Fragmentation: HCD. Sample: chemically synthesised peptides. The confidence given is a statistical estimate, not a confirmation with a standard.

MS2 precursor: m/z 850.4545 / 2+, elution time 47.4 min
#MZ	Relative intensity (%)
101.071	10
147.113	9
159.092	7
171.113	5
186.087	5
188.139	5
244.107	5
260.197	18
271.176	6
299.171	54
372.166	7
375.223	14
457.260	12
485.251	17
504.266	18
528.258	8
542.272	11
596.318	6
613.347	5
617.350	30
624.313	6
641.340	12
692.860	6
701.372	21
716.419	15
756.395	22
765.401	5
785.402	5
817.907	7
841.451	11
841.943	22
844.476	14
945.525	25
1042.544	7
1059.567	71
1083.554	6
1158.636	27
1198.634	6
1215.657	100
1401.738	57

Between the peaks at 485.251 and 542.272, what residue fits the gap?
The gap amounts to 57.021; the matching residue is glycine (G) at residue mass 57.021.

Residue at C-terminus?
Lysine [K].

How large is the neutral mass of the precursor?
1698.894 Da, calculated as (m/z − 1.00728) × 2.

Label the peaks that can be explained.
147.113 -> y1 +K | 260.197 -> y2 +I | 375.223 -> y3 +D | 504.266 -> y4 +E | 617.350 -> y5 +L | 716.419 -> y6 +V | 844.476 -> y7 +Q | 945.525 -> y8 +T | 1059.567 -> y9 +N | 1158.636 -> y10 +V | 1215.657 -> y11 +G | 1401.738 -> y12 +W | 701.372 -> y12++ | 765.401 -> y13++ +Q | 171.113 -> b2 +IG | 299.171 -> b3 +Q | 485.251 -> b4 +W | 542.272 -> b5 +G | 641.340 -> b6 +V | 1083.554 -> b10 | 1042.544 -> y9-NH3 | 1198.634 -> y11-NH3 | 692.860 -> y12-NH3++ | 756.395 -> y13-H2O++ | 785.402 -> y14-NH3++ | 624.313 -> b6-NH3 | 271.176 -> a3 | 613.347 -> a6 | 841.451 -> parent-H2O++ | 841.943 -> parent-NH3++ | 186.087 -> GQ internal | 244.107 -> WG internal | 372.166 -> GQW internal | 101.071 -> Q immonium | 159.092 -> W immonium

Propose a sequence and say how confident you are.
IGQWGVNTQVLEDIK
Confidence: confident
Also possible: none close

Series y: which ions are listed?
y1, y2, y3, y4, y5, y6, y7, y8, y9, y10, y11, y12 and y13.

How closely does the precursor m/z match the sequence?
The calculated m/z is 850.4543, so the error is +0.2 ppm.